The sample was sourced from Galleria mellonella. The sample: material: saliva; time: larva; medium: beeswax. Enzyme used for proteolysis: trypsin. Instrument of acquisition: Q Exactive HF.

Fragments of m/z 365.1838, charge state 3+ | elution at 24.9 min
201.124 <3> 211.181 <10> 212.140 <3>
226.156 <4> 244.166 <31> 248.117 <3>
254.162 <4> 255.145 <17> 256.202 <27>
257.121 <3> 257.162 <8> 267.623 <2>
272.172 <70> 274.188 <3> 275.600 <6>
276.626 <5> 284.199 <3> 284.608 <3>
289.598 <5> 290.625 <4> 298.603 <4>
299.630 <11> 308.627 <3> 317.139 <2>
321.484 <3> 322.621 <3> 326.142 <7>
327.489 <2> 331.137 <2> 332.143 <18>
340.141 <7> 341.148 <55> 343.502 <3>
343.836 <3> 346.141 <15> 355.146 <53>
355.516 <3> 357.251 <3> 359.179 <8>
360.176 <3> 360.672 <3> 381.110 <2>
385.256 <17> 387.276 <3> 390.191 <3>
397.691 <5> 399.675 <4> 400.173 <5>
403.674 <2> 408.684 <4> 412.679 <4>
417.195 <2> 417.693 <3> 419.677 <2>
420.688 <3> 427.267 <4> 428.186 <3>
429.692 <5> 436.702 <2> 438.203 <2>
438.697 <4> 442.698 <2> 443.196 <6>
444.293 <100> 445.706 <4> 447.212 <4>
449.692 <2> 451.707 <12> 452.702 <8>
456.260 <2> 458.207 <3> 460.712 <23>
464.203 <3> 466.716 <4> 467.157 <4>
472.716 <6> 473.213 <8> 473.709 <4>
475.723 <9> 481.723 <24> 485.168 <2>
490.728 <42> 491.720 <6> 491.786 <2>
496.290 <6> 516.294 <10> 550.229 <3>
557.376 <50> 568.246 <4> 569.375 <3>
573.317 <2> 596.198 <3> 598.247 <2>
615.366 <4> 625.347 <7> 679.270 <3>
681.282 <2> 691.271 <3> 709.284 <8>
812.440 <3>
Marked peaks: 272.17 = y2 +PR | 385.26 = y3 +I | 276.63 = y4(2+) +E(ca) | 390.19 = y7(2+) +GLG | 447.21 = y8(2+) +N | 490.73 = y9(2+) +S | 327.49 = y9(3+) | 201.12 = b2 +LS | 709.28 = b7 | 254.16 = y2-18 | 255.15 = y2-17 | 267.62 = y4-18(2+) | 438.20 = y8-18(2+) | 438.70 = y8-17(2+) | 481.72 = y9-18(2+) | 691.27 = b7-18 | 359.18 = precursor-18(3+)
Proposed peptide: LSNGLGEIPR, carrying a calcium ion in place of two protons (+37.947 Da) at an undetermined site
Chance of being right: 90%
Organism: Galleria mellonella
Neutral mass: 1092.530 Da